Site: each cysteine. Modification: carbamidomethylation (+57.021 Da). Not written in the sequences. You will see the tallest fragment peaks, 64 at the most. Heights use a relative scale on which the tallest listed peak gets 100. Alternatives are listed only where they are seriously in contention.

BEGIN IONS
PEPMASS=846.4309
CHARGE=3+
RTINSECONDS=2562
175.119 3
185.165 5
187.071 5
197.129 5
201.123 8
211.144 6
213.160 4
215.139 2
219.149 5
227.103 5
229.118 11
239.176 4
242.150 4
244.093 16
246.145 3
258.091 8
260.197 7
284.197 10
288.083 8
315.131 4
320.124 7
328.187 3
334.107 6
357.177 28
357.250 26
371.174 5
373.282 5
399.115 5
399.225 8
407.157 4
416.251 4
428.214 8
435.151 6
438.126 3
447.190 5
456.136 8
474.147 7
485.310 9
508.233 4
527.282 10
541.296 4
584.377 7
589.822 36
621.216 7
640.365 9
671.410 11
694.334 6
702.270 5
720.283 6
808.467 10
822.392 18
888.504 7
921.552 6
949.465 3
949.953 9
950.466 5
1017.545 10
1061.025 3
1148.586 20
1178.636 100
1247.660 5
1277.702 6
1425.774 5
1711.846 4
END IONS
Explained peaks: [(260.197, "y2 +LK"), (357.250, "y3 +P"), (485.310, "y5 +GA"), (584.377, "y6 +V"), (671.410, "y7 +S"), (808.467, "y8 +H"), (921.552, "y9 +L"), (541.296, "y10(2+) +C"), (1178.636, "y11 +P"), (589.822, "y11(2+)"), (1277.702, "y12 +V"), (1711.846, "y16"), (949.465, "y18(2+) +GE"), (284.197, "b3 +AVL"), (399.225, "b4 +D"), (527.282, "b5 +Q"), (640.365, "b6 +L"), (1061.025, "y20-18(2+)"), (185.165, "internal VL-28"), (187.071, "internal GE"), (197.129, "internal VP"), (201.123, "internal LD-28"), (211.144, "internal PL"), (213.160, "internal VL"), (229.118, "internal LD"), (242.150, "internal QL"), (244.093, "internal DQ"), (258.091, "internal PC"), (288.083, "internal DGD"), (320.124, "internal GDF"), (328.187, "internal VLD"), (357.177, "internal LDQ"), (371.174, "internal PCL"), (428.214, "internal QLGE"), (435.151, "internal DGDF"), (508.233, "internal PCLH"), (694.334, "internal PCLHSV")]
Best hit: AVLDQLGEDGDFVPCLHSVGAPLK
Confidence in the match: secure, 99%
Mods: only the fixed ones | Elemental formula: C112H177N29O36S | Intensity explained: 71% | Bond coverage: 15 of 23 | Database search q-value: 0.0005 | Neutral mass: 2536.271 Da

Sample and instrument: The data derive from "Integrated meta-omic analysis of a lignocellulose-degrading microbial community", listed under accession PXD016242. A cellulose-degrading, methane-producing microbial consortium (SEM1b) enriched from a biogas reactor was grown on spruce cellulose and sampled over its life cycle at eight time points in triplicate flasks. Metaproteomics, with metatranscriptomics and metabolomics, was used to estimate absolute protein and RNA levels and protein-to-RNA ratios per population over time. Experimental condition: organism: SEM1b microbial consortium (Ruminiclostridium thermocellum, Coprothermobacter proteolyticus, Methanothermobacter thermautotrophicus and others); material: cells from culture; medium: spruce cellulose medium; time: 13 h. Digestion was done with trypsin. The peptide ions were fragmented by HCD; the mass spectrometer was Q Exactive.